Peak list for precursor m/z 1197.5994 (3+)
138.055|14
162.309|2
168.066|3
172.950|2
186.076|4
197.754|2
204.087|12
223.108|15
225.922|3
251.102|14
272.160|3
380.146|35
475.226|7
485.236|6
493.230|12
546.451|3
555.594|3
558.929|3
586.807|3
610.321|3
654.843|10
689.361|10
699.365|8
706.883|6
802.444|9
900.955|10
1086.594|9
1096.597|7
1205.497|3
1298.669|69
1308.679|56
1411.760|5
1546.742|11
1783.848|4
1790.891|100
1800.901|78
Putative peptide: TAGELNLLDSDLDVDTKVRHTWSPGALQYYGR
Reliability: low, 45%
Runners-up: AAM[Oxidation]RETWLSENQRLVSQDNFGLELAAVEAAVR, very low, 10%
More than one sequence is compatible with the scan.
Observed mass: 3589.776 Da
Fragment assignments for the leading candidate: 699.365: b7, 900.955: b17 2+, 1783.848: b17-NH3, 1790.891: y15, 1800.901: b17

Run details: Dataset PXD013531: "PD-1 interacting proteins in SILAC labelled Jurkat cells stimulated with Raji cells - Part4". This one is from Homo sapiens. Conditions of this sample: strain: Jurkat T cells with heavy-labelled Raji B cells; material: PD-1-OST affinity-purified complexes from cell lysate; extract: Strep-Tactin affinity purification. The protein sample was treated with trypsin for digestion. The mass spectrometer used for acquisition was Orbitrap Fusion Lumos. Peaks come from MaxQuant's processed lists, in which most multiply charged fragments are given as 1+.